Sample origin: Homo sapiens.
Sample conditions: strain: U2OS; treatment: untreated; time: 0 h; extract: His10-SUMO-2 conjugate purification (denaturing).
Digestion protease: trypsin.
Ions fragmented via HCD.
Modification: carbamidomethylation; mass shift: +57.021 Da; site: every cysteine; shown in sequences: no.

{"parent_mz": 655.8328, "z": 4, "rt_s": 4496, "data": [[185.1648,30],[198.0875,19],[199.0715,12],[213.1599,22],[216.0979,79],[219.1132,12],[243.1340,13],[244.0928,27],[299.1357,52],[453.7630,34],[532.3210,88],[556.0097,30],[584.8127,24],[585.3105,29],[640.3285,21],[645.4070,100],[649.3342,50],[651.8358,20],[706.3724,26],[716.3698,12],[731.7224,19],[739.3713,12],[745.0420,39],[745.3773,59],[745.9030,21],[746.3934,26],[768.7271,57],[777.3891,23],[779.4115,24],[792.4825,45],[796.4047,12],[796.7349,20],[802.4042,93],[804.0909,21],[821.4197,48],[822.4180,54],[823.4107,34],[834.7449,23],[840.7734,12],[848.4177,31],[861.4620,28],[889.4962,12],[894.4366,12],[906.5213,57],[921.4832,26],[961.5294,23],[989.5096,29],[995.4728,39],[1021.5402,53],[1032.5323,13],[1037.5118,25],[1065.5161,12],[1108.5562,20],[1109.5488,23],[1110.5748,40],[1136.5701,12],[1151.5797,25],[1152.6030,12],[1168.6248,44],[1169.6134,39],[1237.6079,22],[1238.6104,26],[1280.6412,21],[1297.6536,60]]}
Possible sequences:
1) TNTAVRPYCFIEFDNFIQRTK, probability 99%
PTMs: only the fixed ones
Molecular formula: C118H178N32O34S
Theoretical neutral mass: 2619.2904 Da
Mass error: +4.5 ppm
Backbone bonds with an ion: 12 of 20
Protein match: Vesicle-trafficking protein SEC22a (SEC22A, Q96IW7)
Residues: 103-123
Protein's organism: Homo sapiens
Precursor neutral mass: 2619.302 Da
Marked peaks:
y4	532.3210
y5	645.4070
y6	792.4825
y7	906.5213
y7++	453.7630
y8	1021.5402
y9	1168.6248
y9++	584.8127
y10	1297.6536
y10++	649.3342
y12++	779.4115
y17+++	745.0420
y18++	1152.6030
y18+++	768.7271
y19+++	802.4042
b2	216.0979
b20++	1237.6079
y7-NH3	889.4962
y9-NH3	1151.5797
y10-NH3	1280.6412
y10-H2O++	640.3285
y17-NH3++	1108.5562
b2-H2O	198.0875
b2-NH3	199.0715
b3-H2O	299.1357
int IE	243.1340
y9++ iso1	585.3105
y17+++ iso1	745.3773